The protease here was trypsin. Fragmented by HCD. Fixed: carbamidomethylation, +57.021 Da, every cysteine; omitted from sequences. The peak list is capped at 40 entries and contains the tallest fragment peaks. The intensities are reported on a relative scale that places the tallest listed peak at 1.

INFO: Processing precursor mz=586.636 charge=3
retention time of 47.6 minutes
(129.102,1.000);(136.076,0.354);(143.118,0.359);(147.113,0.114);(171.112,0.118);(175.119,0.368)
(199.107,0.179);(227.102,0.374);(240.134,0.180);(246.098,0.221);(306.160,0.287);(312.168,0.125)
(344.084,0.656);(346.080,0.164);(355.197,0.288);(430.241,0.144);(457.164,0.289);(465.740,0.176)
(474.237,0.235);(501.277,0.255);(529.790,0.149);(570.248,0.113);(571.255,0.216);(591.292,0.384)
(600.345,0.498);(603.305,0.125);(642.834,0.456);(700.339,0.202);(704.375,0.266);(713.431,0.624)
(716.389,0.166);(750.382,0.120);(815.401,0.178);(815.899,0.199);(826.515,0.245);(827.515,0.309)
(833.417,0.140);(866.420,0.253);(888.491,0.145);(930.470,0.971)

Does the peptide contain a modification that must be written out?
Yes, this peptide has deamidation on Q9.

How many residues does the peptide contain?
15 residues.

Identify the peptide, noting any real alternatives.
  KMVDPEKPQ(+0.98)LGMIDR: very high, 99%

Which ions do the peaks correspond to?
175.119 → y1
355.197 → internal PEK
465.740 → y8++
474.237 → b4
529.790 → y9++
591.292 → y5
642.834 → y11++
700.339 → b6
704.375 → y6
815.401 → y14++
815.899 → y14++ isotope
833.417 → y7
930.470 → y8